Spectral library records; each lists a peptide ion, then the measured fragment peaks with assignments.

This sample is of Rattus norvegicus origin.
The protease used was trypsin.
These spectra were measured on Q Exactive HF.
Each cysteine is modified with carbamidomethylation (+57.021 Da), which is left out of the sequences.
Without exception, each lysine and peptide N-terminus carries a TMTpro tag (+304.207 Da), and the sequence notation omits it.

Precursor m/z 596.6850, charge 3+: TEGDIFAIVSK
* mz 110.071 intensity 6
* mz 120.081 intensity 75 (imm. F)
* mz 136.076 intensity 9
* mz 157.133 intensity 3
* mz 175.119 intensity 6
* mz 185.165 intensity 4
* mz 213.087 intensity 3
* mz 230.170 intensity 4
* mz 233.180 intensity 3
* mz 296.125 intensity 7
* mz 305.214 intensity 6 (intact tag)
* mz 323.225 intensity 3
* mz 406.262 intensity 3 (b1)
* mz 418.298 intensity 11
* mz 451.320 intensity 29 (y1)
* mz 517.273 intensity 4
* mz 531.383 intensity 20
* mz 535.305 intensity 3 (b2)
* mz 537.350 intensity 3
* mz 538.352 intensity 58 (y2)
* mz 630.357 intensity 3
* mz 637.420 intensity 34 (y3)
* mz 670.355 intensity 4
* mz 706.352 intensity 4
* mz 707.353 intensity 73 (b4)
* mz 717.389 intensity 6
* mz 743.463 intensity 8
* mz 750.505 intensity 9 (y4)
* mz 783.440 intensity 3
* mz 792.443 intensity 6 (a5)
* mz 814.405 intensity 4
* mz 819.435 intensity 5
* mz 820.437 intensity 100 (b5)
* mz 821.539 intensity 4 (y5)
* mz 826.499 intensity 5
* mz 831.432 intensity 18
* mz 844.509 intensity 6
* mz 967.506 intensity 29 (b6)
* mz 1038.543 intensity 40 (b7)
* mz 1787.130 intensity 10
Est. probability: 0.99

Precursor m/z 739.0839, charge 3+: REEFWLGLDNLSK
* mz 120.081 intensity 8 (imm. F)
* mz 159.092 intensity 12 (imm. W)
* mz 230.170 intensity 8
* mz 305.214 intensity 7 (intact tag)
* mz 451.320 intensity 29 (y1)
* mz 538.352 intensity 67 (y2)
* mz 651.436 intensity 16 (y3)
* mz 719.401 intensity 14 (b3)
* mz 765.479 intensity 24 (y4)
* mz 849.442 intensity 14 (b4-NH3)
* mz 866.469 intensity 14 (b4)
* mz 880.506 intensity 18 (y5)
* mz 1024.554 intensity 32 (a5)
* mz 1035.520 intensity 9 (b5-NH3)
* mz 1050.613 intensity 14 (y7)
* mz 1052.549 intensity 36 (b5)
* mz 1137.638 intensity 24 (a6)
* mz 1148.608 intensity 9 (b6-NH3)
* mz 1165.632 intensity 34 (b6)
* mz 1222.654 intensity 65 (b7)
* mz 1290.629 intensity 13
* mz 1293.639 intensity 17
* mz 1307.745 intensity 19 (a8)
* mz 1335.739 intensity 21 (b8)
* mz 1404.672 intensity 9
* mz 1450.766 intensity 100 (b9)
* mz 1536.813 intensity 7 (a10)
* mz 1547.785 intensity 9 (b10-NH3)
* mz 1564.807 intensity 71 (b10)
* mz 1649.898 intensity 14 (a11)
* mz 1677.890 intensity 13 (b11)
* mz 1764.921 intensity 8 (b12)
* mz 1893.964 intensity 14
* mz 1899.983 intensity 7
* mz 2037.078 intensity 21
* mz 2040.088 intensity 22
* mz 2054.099 intensity 57
* mz 2058.111 intensity 77
* mz 2197.211 intensity 23
* mz 2215.237 intensity 54 (precursor)
Est. probability: 0.99

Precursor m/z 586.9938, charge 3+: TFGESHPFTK
* mz 110.071 intensity 100 (imm. H)
* mz 120.081 intensity 5 (imm. F)
* mz 197.103 intensity 6 (int SH-CO)
* mz 217.133 intensity 21 (int PF-CO)
* mz 225.098 intensity 5 (int SH)
* mz 230.170 intensity 5
* mz 233.180 intensity 4
* mz 245.128 intensity 9 (int PF)
* mz 305.214 intensity 7 (intact tag)
* mz 406.262 intensity 11 (b1)
* mz 451.320 intensity 21 (y1)
* mz 552.367 intensity 47 (y2)
* mz 553.330 intensity 8 (b2)
* mz 610.351 intensity 12 (b3)
* mz 636.352 intensity 7
* mz 640.365 intensity 4
* mz 681.426 intensity 3 (y3-H2O)
* mz 699.436 intensity 34 (y3)
* mz 711.399 intensity 11 (a4)
* mz 739.394 intensity 48 (b4)
* mz 778.477 intensity 10 (y4-H2O)
* mz 796.488 intensity 77 (y4)
* mz 798.426 intensity 20 (a5)
* mz 799.918 intensity 6
* mz 803.348 intensity 4
* mz 806.359 intensity 4
* mz 808.416 intensity 23 (b5-H2O)
* mz 825.426 intensity 3
* mz 826.426 intensity 72 (b5)
* mz 915.537 intensity 5 (y5-H2O)
* mz 917.478 intensity 3
* mz 935.490 intensity 27 (a6)
* mz 945.474 intensity 9 (b6-H2O)
* mz 963.485 intensity 19 (b6)
* mz 1179.611 intensity 4
* mz 1438.691 intensity 8
* mz 1445.719 intensity 4
* mz 1580.813 intensity 5
* mz 1601.840 intensity 15
* mz 1758.966 intensity 7 (precursor)
Est. probability: 0.99

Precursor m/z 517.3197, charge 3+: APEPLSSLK
* mz 110.071 intensity 11
* mz 120.081 intensity 21
* mz 136.076 intensity 25
* mz 173.128 intensity 5
* mz 183.149 intensity 8
* mz 230.170 intensity 7
* mz 233.180 intensity 5
* mz 280.166 intensity 6
* mz 305.215 intensity 16 (intact tag)
* mz 323.225 intensity 9
* mz 348.257 intensity 5 (a1)
* mz 376.252 intensity 24 (b1)
* mz 388.288 intensity 7
* mz 390.304 intensity 5
* mz 404.283 intensity 5
* mz 418.298 intensity 21
* mz 420.241 intensity 16
* mz 450.317 intensity 6
* mz 451.320 intensity 76 (y1)
* mz 531.383 intensity 16
* mz 564.404 intensity 11 (y2)
* mz 566.346 intensity 6
* mz 574.352 intensity 7 (a3)
* mz 601.345 intensity 9
* mz 602.347 intensity 100 (b3)
* mz 614.383 intensity 17
* mz 620.358 intensity 29
* mz 644.467 intensity 7
* mz 651.437 intensity 8 (y3)
* mz 698.350 intensity 6
* mz 729.411 intensity 6
* mz 733.442 intensity 6
* mz 738.468 intensity 17 (y4)
* mz 799.396 intensity 4
* mz 816.442 intensity 7
* mz 831.453 intensity 16
* mz 935.500 intensity 7
* mz 950.527 intensity 4
* mz 978.521 intensity 10
* mz 1065.644 intensity 15
Est. probability: 0.99

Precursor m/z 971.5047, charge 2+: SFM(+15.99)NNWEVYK
* mz 230.170 intensity 14
* mz 233.180 intensity 7
* mz 305.214 intensity 10 (intact tag)
* mz 392.246 intensity 16 (b1)
* mz 451.320 intensity 30 (y1)
* mz 511.320 intensity 21 (a2)
* mz 539.315 intensity 12 (b2)
* mz 614.383 intensity 37 (y2)
* mz 622.352 intensity 6 (b3-CH4SO)
* mz 686.349 intensity 5 (b3)
* mz 713.451 intensity 23 (y3)
* mz 736.394 intensity 7 (b4-CH4SO)
* mz 842.494 intensity 20 (y4)
* mz 850.437 intensity 15 (b5-CH4SO)
* mz 914.435 intensity 10 (b5)
* mz 962.990 intensity 5 (precursor-NH3++)
* mz 1008.521 intensity 8
* mz 1028.574 intensity 13 (y5)
* mz 1036.516 intensity 13 (b6-CH4SO)
* mz 1100.515 intensity 7 (b6)
* mz 1142.616 intensity 7 (y6)
* mz 1165.559 intensity 28 (b7-CH4SO)
* mz 1229.557 intensity 15 (b7)
* mz 1256.659 intensity 7 (y7)
* mz 1264.628 intensity 22 (b8-CH4SO)
* mz 1328.627 intensity 11 (b8)
* mz 1339.697 intensity 6 (y8-CH4SO)
* mz 1427.691 intensity 11 (b9-CH4SO)
* mz 1491.695 intensity 5 (b9)
* mz 1648.838 intensity 7
* mz 1699.842 intensity 8
* mz 1703.856 intensity 14
* mz 1716.863 intensity 33
* mz 1720.878 intensity 58
* mz 1780.861 intensity 10
* mz 1784.876 intensity 19
* mz 1806.966 intensity 10
* mz 1860.977 intensity 15
* mz 1876.999 intensity 100
* mz 1940.998 intensity 43
Est. probability: 0.99

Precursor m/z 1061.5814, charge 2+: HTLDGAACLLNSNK
* mz 230.170 intensity 7
* mz 233.180 intensity 5
* mz 305.214 intensity 12 (intact tag)
* mz 388.288 intensity 6
* mz 414.278 intensity 9 (a1)
* mz 442.273 intensity 23 (b1)
* mz 451.320 intensity 13 (y1)
* mz 543.320 intensity 12 (b2)
* mz 565.362 intensity 9 (y2)
* mz 652.395 intensity 13 (y3)
* mz 656.405 intensity 8 (b3)
* mz 766.438 intensity 21 (y4)
* mz 771.432 intensity 37 (b4)
* mz 828.452 intensity 6 (b5)
* mz 871.494 intensity 4 (a6)
* mz 879.521 intensity 13 (y5)
* mz 899.490 intensity 15 (b6)
* mz 970.527 intensity 13 (b7)
* mz 992.605 intensity 7 (y6)
* mz 1102.562 intensity 4 (a8)
* mz 1130.557 intensity 13 (b8)
* mz 1152.635 intensity 12 (y7)
* mz 1191.598 intensity 6
* mz 1223.672 intensity 10 (y8)
* mz 1243.642 intensity 12 (b9)
* mz 1334.711 intensity 4 (y10-NH3)
* mz 1351.731 intensity 23 (y10)
* mz 1356.726 intensity 12 (b10)
* mz 1466.760 intensity 8 (y11)
* mz 1470.770 intensity 9 (b11)
* mz 1579.844 intensity 5 (y12)
* mz 1671.840 intensity 7 (b13)
* mz 1680.890 intensity 9 (y13)
* mz 1817.950 intensity 4
* mz 1943.999 intensity 11
* mz 1948.013 intensity 10
* mz 1962.021 intensity 35
* mz 1966.034 intensity 26
* mz 2105.139 intensity 25
* mz 2122.156 intensity 100 (precursor)
Est. probability: 0.99